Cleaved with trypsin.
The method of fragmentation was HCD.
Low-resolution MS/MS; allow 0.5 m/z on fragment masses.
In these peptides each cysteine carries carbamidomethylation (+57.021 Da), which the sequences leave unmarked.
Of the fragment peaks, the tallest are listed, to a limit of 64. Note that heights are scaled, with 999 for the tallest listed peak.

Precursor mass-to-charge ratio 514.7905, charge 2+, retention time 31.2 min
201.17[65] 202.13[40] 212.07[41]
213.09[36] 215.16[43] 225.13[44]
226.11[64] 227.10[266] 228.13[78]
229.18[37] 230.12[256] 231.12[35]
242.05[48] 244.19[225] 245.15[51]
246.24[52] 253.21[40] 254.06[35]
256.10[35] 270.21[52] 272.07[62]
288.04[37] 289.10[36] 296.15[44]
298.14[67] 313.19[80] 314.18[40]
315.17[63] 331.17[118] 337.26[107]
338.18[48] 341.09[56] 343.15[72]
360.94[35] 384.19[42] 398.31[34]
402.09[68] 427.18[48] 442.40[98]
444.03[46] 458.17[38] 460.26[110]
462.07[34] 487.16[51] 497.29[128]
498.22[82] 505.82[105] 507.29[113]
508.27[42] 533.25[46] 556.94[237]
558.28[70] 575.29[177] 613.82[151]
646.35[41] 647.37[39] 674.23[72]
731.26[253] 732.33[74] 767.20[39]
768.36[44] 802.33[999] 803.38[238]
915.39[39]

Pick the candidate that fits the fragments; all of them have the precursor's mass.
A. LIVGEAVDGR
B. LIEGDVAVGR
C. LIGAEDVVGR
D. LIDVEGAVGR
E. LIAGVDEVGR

(E)

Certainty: confident
Assignments: 227.10 = b2 | 270.21 = a3 | 298.14 = b3 | 313.19 = y3-H2O | 331.17 = y3 | 337.26 = b4-H2O | 460.26 = y4 | 505.82 = precursor-H2O++ | 558.28 = y5-NH3 | 575.29 = y5 | 674.23 = y6 | 731.26 = y7 | 732.33 = y7 13C | 802.33 = y8 | 803.38 = y8 13C | 915.39 = y9